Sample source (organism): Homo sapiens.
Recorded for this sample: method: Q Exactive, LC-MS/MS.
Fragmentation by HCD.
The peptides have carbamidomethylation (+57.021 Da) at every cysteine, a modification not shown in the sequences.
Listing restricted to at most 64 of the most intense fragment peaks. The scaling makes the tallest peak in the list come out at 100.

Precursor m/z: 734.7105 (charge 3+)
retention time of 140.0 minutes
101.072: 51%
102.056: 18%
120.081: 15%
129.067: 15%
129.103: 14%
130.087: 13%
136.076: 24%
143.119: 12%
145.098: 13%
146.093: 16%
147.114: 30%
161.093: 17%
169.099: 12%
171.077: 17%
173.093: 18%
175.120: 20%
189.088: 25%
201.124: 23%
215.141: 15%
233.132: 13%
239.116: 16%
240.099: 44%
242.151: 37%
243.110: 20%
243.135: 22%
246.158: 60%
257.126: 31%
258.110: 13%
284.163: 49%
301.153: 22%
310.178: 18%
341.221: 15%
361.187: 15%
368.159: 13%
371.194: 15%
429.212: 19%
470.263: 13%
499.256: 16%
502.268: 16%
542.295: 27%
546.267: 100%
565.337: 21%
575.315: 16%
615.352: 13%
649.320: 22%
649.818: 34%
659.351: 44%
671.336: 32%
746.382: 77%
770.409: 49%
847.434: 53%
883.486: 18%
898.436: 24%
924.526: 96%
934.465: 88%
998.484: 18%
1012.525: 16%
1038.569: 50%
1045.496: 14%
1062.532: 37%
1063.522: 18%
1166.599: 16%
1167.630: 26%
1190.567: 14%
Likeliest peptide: TAQQLEVLEQQSTSLGQDAR, probability 99%
Modified residues: none
Chemical formula: C90H152N28O36
Intensity explained: 61%
Backbone bonds with an ion: 17 of 19
Neutral mass: 2201.110 Da
Order not fixed by the main ion series: T1-A2, G16-Q17
Fragment annotation:
101.072: 51% <Imm-Q>
102.056: 18% <Imm-E>
120.081: 15% <?>
129.067: 15% <?>
129.103: 14% <?>
130.087: 13% <?>
136.076: 24% <?>
143.119: 12% <?>
145.098: 13% <a2>
146.093: 16% <?>
147.114: 30% <?>
161.093: 17% <ST-CO internal>
169.099: 12% <?>
171.077: 17% <ST-H2O internal>
173.093: 18% <b2>
175.120: 20% <y1>
189.088: 25% <ST internal>
201.124: 23% <SL internal>
215.141: 15% <LE-CO internal>
233.132: 13% <?>
239.116: 16% <?>
240.099: 44% <EQ-H2O internal>
242.151: 37% <QL internal>
243.110: 20% <?>
243.135: 22% <LE internal>
246.158: 60% <y2>
257.126: 31% <QQ internal>
258.110: 13% <EQ internal>
284.163: 49% <?>
301.153: 22% <b3>
310.178: 18% <?>
341.221: 15% <?>
361.187: 15% <y3>
368.159: 13% <?>
371.194: 15% <QLE internal>
429.212: 19% <b4>
470.263: 13% <QLEV internal>
499.256: 16% <QQLE internal>
502.268: 16% <?>
542.295: 27% <b5>
546.267: 100% <y5>
565.337: 21% <?>
575.315: 16% <?>
615.352: 13% <?>
649.320: 22% <?>
649.818: 34% <?>
659.351: 44% <y6>
671.336: 32% <b6>
746.382: 77% <y7>
770.409: 49% <b7>
847.434: 53% <y8>
883.486: 18% <b8>
898.436: 24% <?>
924.526: 96% <?>
934.465: 88% <y9>
998.484: 18% <?>
1012.525: 16% <b9>
1038.569: 50% <?>
1045.496: 14% <y10-NH3>
1062.532: 37% <y10>
1063.522: 18% <?>
1166.599: 16% <?>
1167.630: 26% <?>
1190.567: 14% <?>